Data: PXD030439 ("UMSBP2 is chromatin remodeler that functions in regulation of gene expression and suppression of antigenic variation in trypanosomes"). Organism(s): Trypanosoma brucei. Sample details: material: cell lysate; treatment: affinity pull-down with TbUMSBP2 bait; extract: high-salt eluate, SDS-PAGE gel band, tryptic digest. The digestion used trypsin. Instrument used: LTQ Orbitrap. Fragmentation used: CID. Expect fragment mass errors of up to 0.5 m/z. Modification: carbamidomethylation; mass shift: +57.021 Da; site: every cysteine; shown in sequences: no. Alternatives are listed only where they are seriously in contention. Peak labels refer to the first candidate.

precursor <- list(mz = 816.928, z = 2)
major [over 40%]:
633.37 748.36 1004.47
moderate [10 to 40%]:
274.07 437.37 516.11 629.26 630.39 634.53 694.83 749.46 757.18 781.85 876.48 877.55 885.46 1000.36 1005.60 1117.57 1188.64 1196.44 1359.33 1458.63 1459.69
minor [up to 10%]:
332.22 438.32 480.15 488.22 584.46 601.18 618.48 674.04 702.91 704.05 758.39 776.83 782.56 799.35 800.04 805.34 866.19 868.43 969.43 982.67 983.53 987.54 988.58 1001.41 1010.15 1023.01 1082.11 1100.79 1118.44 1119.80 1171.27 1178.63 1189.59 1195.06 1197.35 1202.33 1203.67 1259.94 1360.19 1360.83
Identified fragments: 274.07 y2 | 437.37 y3 | 438.32 y3 M+1 | 488.22 a5 | 516.11 b5 | 601.18 a6 | 629.26 b6 | 630.39 b6 M+1 | 633.37 y5 | 634.53 y5 M+1 | 694.83 y12²⁺ | 748.36 y6 | 749.46 y6 M+1 | 757.18 b7 | 868.43 b8-NH3 | 876.48 y7 | 877.55 y7 M+1 | 885.46 b8 | 983.53 b9-NH3 | 987.54 y8-NH3 | 1000.36 b9 | 1001.41 b9 M+1 | 1004.47 y8 | 1005.60 y8 M+1 | 1117.57 y9 | 1118.44 y9 M+1 | 1178.63 b11-H2O | 1188.64 y10 | 1189.59 y10 M+1 | 1196.44 b11 | 1197.35 b11 M+1 | 1458.63 b13 | 1459.69 b13 M+1
Proposed peptides:
  LMEAAIQQDPVYVR (confident)
Mods: none
Monoisotopic mass: 1631.8341 Da
Matched intensity: 79%
Bonds covered: 10 of 13
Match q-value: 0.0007
Protein's organism: Trypanosoma brucei
Residues the ladder does not order: L1-M2, E3-A4, P10-V11